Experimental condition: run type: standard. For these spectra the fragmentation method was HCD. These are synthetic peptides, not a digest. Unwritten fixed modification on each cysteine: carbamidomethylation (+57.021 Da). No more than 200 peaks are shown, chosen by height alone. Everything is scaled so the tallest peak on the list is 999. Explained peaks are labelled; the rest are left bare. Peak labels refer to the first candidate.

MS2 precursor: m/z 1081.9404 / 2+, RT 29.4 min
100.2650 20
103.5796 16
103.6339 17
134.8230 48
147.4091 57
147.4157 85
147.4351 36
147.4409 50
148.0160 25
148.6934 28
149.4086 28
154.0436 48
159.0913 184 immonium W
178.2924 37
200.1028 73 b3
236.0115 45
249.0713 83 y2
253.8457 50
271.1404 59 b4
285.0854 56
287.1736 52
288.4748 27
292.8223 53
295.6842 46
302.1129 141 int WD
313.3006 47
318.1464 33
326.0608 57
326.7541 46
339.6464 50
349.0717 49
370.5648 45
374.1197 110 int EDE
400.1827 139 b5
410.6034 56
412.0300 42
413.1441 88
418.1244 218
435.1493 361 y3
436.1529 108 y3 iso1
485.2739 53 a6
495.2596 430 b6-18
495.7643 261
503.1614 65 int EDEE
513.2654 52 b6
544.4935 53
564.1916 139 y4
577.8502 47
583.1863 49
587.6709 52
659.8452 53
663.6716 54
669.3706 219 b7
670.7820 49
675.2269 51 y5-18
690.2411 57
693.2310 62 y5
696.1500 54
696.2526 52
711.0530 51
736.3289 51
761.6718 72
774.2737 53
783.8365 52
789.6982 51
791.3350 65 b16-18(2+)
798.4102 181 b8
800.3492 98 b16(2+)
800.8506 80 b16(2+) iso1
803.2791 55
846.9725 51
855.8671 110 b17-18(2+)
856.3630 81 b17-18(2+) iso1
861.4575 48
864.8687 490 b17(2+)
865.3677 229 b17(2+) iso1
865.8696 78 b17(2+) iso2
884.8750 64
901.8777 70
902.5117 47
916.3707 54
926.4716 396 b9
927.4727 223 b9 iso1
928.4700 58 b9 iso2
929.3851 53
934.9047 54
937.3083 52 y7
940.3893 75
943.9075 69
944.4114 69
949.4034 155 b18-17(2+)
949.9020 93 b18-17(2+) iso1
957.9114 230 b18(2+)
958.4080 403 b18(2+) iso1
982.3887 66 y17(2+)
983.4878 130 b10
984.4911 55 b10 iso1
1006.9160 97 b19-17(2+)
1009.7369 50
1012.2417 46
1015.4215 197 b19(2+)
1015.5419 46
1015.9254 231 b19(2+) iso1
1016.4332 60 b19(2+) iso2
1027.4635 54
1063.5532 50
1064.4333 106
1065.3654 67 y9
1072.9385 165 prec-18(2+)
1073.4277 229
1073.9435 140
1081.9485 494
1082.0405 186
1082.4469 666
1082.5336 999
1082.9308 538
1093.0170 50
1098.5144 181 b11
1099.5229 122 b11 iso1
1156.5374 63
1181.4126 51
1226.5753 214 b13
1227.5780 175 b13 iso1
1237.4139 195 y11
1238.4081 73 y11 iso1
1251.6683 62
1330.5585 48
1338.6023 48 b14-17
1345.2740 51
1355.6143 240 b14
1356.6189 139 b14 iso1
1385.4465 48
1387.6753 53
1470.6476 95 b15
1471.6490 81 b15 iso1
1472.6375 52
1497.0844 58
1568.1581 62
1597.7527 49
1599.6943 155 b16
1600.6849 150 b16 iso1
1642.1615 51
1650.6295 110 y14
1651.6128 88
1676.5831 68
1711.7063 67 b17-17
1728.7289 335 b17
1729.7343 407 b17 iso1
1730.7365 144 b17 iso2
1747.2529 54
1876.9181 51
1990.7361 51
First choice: GAAAEIREQGDGAEDEEWDD
Conf.: 99%
Close rivals: none close
Molecular formula: C87H127N25O40 | Precursor neutral mass: 2161.866 Da | Order not shown by the fragments: G1-A3, G12-A13